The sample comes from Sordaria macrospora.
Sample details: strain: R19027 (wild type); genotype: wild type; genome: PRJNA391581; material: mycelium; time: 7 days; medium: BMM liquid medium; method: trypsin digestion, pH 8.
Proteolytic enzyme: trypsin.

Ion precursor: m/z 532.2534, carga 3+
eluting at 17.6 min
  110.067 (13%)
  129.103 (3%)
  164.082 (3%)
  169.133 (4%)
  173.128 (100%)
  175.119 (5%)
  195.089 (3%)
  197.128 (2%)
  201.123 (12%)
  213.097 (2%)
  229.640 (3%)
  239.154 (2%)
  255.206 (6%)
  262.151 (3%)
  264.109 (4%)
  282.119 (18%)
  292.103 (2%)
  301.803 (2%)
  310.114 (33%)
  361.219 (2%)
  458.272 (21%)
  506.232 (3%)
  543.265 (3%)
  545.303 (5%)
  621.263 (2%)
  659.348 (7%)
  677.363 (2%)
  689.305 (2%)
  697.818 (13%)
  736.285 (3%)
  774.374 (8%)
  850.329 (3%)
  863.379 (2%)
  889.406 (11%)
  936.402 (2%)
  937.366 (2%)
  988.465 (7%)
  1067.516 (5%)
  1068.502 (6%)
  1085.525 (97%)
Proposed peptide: SIN[Deamidated]GHPVDDNSPVSR, probability 95%
Calculated monoisotopic mass: 1593.7383 Da | Mass error: +0.0 ppm | Intensity explained: 83% | Bonds covered: 11 of 14 | Protein's organism: Sordaria macrospora | Residues whose order the peaks leave open: S1-I2, N3-H5
Peaks accounted for: 169.133 internal PV-CO, 173.128 a2, 175.119 y1, 195.089 internal GH, 197.128 internal PV, 201.123 b2, 229.640 y4^2+, 262.151 y2, 310.114 internal N[Deamidated]GH, 361.219 y3, 458.272 y4, 543.265 y10^2+, 545.303 y5, 659.348 y6, 689.305 y13-NH3^2+, 697.818 y13^2+, 774.374 y7, 889.406 y8, 936.402 b9, 988.465 y9, 1067.516 y10-H2O, 1068.502 y10-NH3, 1085.525 y10